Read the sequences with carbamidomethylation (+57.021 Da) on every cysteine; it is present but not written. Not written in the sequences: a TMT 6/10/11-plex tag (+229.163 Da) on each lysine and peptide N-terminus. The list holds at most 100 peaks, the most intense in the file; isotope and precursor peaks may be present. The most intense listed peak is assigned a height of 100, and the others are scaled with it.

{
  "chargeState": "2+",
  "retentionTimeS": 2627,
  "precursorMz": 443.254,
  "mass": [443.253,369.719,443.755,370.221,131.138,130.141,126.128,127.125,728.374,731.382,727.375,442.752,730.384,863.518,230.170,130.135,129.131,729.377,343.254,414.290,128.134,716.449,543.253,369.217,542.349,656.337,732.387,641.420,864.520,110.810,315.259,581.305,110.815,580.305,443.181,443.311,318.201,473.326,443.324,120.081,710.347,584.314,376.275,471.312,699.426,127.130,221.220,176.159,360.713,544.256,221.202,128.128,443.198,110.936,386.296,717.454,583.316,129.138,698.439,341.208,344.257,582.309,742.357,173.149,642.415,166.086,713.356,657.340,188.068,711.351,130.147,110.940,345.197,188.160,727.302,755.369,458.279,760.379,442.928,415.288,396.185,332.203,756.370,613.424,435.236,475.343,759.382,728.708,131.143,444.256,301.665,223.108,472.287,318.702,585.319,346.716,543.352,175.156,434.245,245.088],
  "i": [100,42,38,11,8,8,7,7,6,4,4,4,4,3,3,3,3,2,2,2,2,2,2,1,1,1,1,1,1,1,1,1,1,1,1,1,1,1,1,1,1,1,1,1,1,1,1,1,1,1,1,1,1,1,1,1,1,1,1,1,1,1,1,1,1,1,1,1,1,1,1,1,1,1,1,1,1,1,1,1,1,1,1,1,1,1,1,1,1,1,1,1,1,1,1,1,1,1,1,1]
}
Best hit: none found
Measured neutral mass: 884.493 Da

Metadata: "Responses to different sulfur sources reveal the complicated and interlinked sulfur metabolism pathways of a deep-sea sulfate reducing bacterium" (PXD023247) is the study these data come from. This sample is of Oceanidesulfovibrio marinus origin. Sample conditions: run type: fraction series; strain: CS1; material: cells. Protease: trypsin. Mass spectrometer Q Exactive Plus, fragmentation HCD.